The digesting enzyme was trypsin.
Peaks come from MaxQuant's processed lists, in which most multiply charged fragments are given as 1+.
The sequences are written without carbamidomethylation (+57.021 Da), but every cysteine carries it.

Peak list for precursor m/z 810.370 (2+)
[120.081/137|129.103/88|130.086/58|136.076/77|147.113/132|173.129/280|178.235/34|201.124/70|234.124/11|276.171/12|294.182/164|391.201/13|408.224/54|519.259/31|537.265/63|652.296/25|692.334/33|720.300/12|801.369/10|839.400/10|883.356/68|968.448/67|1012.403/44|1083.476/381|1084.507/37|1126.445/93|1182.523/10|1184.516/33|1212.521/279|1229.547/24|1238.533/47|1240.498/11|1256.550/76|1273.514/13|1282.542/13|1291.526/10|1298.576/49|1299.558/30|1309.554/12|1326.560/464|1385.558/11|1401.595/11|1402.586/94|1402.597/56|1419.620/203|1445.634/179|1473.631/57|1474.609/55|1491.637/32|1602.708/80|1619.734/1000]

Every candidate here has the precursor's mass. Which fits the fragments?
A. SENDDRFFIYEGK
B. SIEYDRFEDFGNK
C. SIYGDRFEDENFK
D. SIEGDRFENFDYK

Option C.

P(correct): 99%
Peak identities: 147.113 is y1, 294.182 is y2, 408.224 is y3, 537.265 is y4, 652.296 is y5, 1084.507 is y8, 1256.550 is y10, 1419.620 is y11, 201.124 is b2, 692.334 is b6, 839.400 is b7, 968.448 is b8, 1083.476 is b9, 1212.521 is b10, 1326.560 is b11, 1473.631 is b12, 129.103 is y1-18, 130.086 is y1-17, 276.171 is y2-18, 391.201 is y3-17, 519.259 is y4-18, 1402.586 is y11-17, 173.129 is a2, 1184.516 is a10, 1445.634 is a12, 801.369 is p-18(2+), 1619.734 is p, 120.081 is imm F, 136.076 is imm Y